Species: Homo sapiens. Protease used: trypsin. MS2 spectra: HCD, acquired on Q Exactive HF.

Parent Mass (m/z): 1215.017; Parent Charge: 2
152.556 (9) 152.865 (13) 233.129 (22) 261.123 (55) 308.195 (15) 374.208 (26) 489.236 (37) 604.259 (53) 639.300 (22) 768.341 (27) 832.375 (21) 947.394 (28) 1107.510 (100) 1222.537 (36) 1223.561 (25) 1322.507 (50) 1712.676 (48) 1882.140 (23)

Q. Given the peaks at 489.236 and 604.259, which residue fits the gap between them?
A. The gap is 115.023, which matches aspartate (D), residue mass 115.027.

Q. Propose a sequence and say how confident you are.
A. PYLDDIDDEMDPEIEEAYEK [99%]

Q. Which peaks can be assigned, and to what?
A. y9 = 1107.510, b2 = 261.123, b5 = 604.259, b11 = 1322.507, y14 = 1712.676, b4 = 489.236, y10 = 1222.537, b8 = 947.394, y6 = 768.341, b3 = 374.208, y5 = 639.300, a2 = 233.129, b7 = 832.375

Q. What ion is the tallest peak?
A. m/z 1107.510, ion y9, the last 9 residues (PEIEEAYEK), charge 1+.